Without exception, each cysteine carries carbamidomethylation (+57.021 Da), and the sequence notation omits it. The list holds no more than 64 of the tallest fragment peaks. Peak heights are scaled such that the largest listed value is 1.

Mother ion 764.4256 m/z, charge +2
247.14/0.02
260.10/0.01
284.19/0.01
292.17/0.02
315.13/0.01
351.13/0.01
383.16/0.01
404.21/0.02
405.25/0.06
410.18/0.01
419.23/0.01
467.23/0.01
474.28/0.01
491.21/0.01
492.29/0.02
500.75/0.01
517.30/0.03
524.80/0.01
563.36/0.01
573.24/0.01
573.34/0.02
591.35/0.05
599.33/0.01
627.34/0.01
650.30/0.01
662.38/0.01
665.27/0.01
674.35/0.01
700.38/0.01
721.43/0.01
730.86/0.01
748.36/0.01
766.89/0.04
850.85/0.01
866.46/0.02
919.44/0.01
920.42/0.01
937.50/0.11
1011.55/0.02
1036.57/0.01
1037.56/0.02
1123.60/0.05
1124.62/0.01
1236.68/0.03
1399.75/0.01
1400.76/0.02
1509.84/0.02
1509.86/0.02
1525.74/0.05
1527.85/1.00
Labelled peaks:
404.21,y4
517.30,y5 +L
866.46,y8 +SYV
937.50,y9 +A
1036.57,y10 +V
1123.60,y11 +S
1236.68,y12 +I
1399.75,y13 +Y
700.38,y13++
292.17,b2 +KY
405.25,b3 +I
492.29,b4 +S
591.35,b5 +V
662.38,b6 +A
1011.55,b9 +SYV
1124.62,b10 +L
599.33,y6-NH3
573.34,b5-H2O
563.36,a5
1527.85,prec
1400.76,y13 M+1
Putative peptide: KYISVASYVLAGEK
Estimated probability: 0.99
Formula: C71H114N16O21
Matched intensity: 78%
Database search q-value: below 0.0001
Source protein: PTS system, IIA component (CCNA_00240, A0A0H3C6B5)
Protein's organism: Caulobacter vibrioides
Measured neutral mass: 1526.837 Da

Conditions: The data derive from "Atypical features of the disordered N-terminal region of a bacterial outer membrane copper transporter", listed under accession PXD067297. Taxon: Caulobacter vibrioides NA1000. Experimental condition: strain: NA1000; medium: PYE. Proteins were digested with trypsin. Spectra were acquired on timsTOF Pro.